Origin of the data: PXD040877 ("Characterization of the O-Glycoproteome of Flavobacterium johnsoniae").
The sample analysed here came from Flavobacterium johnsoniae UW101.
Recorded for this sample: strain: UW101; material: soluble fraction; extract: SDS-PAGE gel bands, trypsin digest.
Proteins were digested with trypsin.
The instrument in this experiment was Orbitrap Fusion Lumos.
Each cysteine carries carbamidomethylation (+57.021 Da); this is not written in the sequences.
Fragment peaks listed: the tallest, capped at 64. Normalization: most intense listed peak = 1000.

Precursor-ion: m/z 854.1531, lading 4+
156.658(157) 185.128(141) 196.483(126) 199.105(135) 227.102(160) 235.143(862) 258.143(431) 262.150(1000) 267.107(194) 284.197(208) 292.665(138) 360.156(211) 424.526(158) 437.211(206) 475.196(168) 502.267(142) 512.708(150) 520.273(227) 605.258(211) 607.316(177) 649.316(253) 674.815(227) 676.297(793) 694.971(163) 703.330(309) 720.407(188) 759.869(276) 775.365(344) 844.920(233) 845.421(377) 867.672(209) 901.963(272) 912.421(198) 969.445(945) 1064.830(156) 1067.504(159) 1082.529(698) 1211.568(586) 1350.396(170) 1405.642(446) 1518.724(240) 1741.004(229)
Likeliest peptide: VYSGLMDIM[+15.9949]DDNELLAVIGHEIGHVANNDSR - tentative; alternatively VYSGLM[+15.9949]DIMDDNELLAVIGHEIGHVANNDSR - speculative
Positional isomers that this scan does not fully resolve.
From protein: Peptidase subfamily M48-like protein (Fjoh_0225, A5FNF7); Residues: 113-143; Species: Flavobacterium johnsoniae; Neutral mass: 3412.583 Da
Fragment assignments (top candidate): y2 (262.150) | y9 (969.445) | a2 (235.143) | y6 (676.297) | y10 (1082.529) | y11 (1211.568) | y13 (1405.642) | internal SGL (258.143) | y16(2+)+i (845.421) | y7 (775.365) | y13(2+) (703.330) | y14(2+) (759.869) | y14 (1518.724) | y16(2+) (844.920) | y12(2+) (674.815) | b5 (520.273) | internal LMD (360.156) | y5 (605.258) | internal LAV (284.197) | internal IGHE (437.211) | y8 (912.421) | internal HE (267.107) | b5-H2O (502.267) | internal LA (185.128)